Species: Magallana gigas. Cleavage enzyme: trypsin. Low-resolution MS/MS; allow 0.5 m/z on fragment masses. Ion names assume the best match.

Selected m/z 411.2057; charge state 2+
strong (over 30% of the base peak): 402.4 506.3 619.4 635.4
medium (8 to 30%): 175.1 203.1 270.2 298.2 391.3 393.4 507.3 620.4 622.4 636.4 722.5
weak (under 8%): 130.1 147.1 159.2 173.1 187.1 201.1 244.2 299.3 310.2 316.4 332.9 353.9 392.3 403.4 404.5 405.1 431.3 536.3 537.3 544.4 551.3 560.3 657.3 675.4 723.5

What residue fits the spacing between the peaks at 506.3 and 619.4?
It works out to 113.1, which fits leucine or isoleucine (L/I) (residue mass 113.1).

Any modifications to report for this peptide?
No reportable modification.

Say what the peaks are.
147.1 y1 +K; 244.2 y2 +P; 391.3 y3 +F; 506.3 y4 +D; 619.4 y5 +L; 310.2 y5++; 353.9 y6++ +S; 203.1 b2 +DS; 431.3 b4 +LD; 675.4 b6 +FP; 130.1 y1-NH3; 298.2 b3-H2O; 560.3 b5-H2O; 657.3 b6-H2O; 175.1 a2; 402.4 prec-H2O++; 392.3 y3 isotope; 507.3 y4 isotope; 620.4 y5 isotope

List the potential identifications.
DSLDFPK
How sure: 99%

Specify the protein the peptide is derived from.
Methyltransferase type 11 domain-containing protein (CGI_10004678, K1PB87), residues 73 to 79 (other genes whose proteins hold it: 1).

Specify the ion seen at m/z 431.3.
m/z 431.3 is identified as b4, representing the first 4 residues (DSLD), charge 1+.

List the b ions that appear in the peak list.
b2, b4 and b6.